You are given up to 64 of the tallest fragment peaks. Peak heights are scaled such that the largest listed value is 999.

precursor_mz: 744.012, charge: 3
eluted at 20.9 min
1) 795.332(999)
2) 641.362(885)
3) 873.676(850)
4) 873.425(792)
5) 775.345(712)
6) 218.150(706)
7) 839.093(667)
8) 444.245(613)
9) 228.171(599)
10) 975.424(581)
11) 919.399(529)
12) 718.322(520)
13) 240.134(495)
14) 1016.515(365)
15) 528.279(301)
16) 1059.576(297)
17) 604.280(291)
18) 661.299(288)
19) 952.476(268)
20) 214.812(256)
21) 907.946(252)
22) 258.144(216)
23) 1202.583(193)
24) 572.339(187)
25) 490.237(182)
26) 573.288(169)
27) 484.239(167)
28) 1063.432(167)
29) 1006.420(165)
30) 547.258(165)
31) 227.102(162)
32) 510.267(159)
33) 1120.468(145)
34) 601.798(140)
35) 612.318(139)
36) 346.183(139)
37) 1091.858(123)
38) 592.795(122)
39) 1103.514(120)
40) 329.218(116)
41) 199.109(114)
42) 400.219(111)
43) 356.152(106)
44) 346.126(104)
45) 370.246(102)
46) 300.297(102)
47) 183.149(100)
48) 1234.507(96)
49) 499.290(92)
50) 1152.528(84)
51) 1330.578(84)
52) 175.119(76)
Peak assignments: 175.119: y1 | 346.183: y4 | 490.237: y6 | 547.258: y7 | 604.280: y8 | 661.299: y9 | 718.322: y10 | 775.345: y11 | 919.399: y13 | 1006.420: y14 | 1120.468: y16 | 1234.507: y18 | 795.332: y23(2+) | 400.219: b4 | 528.279: b5 | 641.362: b6 | 510.267: b5-H2O | 370.246: internal-KQI | 499.290: internal-EKQI
Peptide call: AAEKQIPGGGSGGGGSGSGGGGGGSGGGR - secure
Modified residues: none; Molecular formula: C85H140N34O37; Calculated monoisotopic mass: 2229.0119 Da; Cleavages seen: 15 of 28; Protein match: Signal recognition particle subunit SRP68 (Srp68, Q8BMA6); Observed mass: 2229.014 Da; Residues the ladder does not order: A1-K4, P7-S11, G17-S18, G24-S25

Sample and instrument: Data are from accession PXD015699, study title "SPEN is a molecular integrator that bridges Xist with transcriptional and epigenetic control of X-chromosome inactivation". Origin (species): Mus musculus. Sample conditions: material: nuclear extract; extract: GFP-trap immunoprecipitate. Peptides were generated by digestion with trypsin. Measured on Q Exactive HF-X (HCD).